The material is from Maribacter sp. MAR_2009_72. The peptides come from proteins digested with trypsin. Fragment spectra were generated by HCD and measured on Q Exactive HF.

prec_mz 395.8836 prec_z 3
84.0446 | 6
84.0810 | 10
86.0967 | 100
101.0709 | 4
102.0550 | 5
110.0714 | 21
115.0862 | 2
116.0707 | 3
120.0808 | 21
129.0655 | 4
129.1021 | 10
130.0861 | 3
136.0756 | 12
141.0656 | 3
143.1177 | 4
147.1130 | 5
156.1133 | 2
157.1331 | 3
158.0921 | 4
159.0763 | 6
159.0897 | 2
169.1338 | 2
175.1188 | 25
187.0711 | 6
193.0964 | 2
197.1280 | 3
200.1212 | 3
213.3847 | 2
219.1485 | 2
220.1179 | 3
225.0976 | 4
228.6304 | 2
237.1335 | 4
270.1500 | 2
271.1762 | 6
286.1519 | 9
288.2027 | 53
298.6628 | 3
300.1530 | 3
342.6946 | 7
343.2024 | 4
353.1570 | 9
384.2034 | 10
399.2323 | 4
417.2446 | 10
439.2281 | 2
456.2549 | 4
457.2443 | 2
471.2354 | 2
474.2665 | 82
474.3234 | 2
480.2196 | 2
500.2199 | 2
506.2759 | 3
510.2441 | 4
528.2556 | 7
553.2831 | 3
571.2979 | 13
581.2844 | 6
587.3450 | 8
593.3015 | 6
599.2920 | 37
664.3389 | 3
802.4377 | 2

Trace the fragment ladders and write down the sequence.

The 3+ precursor at m/z 395.8836 corresponds to a neutral mass of 1184.629 Da.

The y series is read from the C-terminus and starts from water plus a proton (19.018):
y1 175.1188: +156.1010 = R
y2 288.2027: +113.0839 = L/I
y3 417.2446: +129.0419 = E
y4 474.2665: +57.0219 = G
y5 587.3450: +113.0785 = L/I
y ion 802.4377: +215.0927 = a gap that fits N + T, or Q + S (order open)
The last y ion falls 383.20 short of MH+, which corresponds to a gap, left open

b series, read from the N-terminus, starting from a proton (1.007):
b ion 384.2034: +383.1961 = a gap, left open
b ion 471.2354: +87.0320 = S
b ion 528.2556: +57.0202 = G
b ion 599.2920: +71.0364 = A

The steps fix [gap 383.1961]SGALGELR, where a mass stands for residues that they leave open. Each L may be isoleucine.

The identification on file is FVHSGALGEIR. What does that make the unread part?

FVH accounts for the 383.1961 gap (calc. 383.196).
Calculated mass 1184.630 Da; observed 1184.629 Da.

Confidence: near certain, 99%
Interpreted peaks: {"E-18 immonium": 84.0446, "L/I immonium": 86.0967, "int GA-28": 101.0709, "E immonium": 102.0550, "H immonium": 110.0714, "F immonium": 120.0808, "int GA": 129.0655, "y1-17": 158.0921, "int GE-28": 159.0763, "y1": 175.1188, "int GE": 187.0711, "y3-18^2": 200.1212, "a2": 219.1485, "int HS": 225.0976, "y4-18^2": 228.6304, "int VH": 237.1335, "y2-17": 271.1762, "y2": 288.2027, "b6^2": 300.1530, "int HSGA": 353.1570, "b3": 384.2034, "y3-18": 399.2323, "y3": 417.2446, "y4-18": 456.2549, "y4-17": 457.2443, "b4": 471.2354, "y4": 474.2665, "b5-18": 510.2441, "b5": 528.2556, "a6": 571.2979, "b6-18": 581.2844, "y5": 587.3450, "b6": 599.2920, "y8": 802.4377}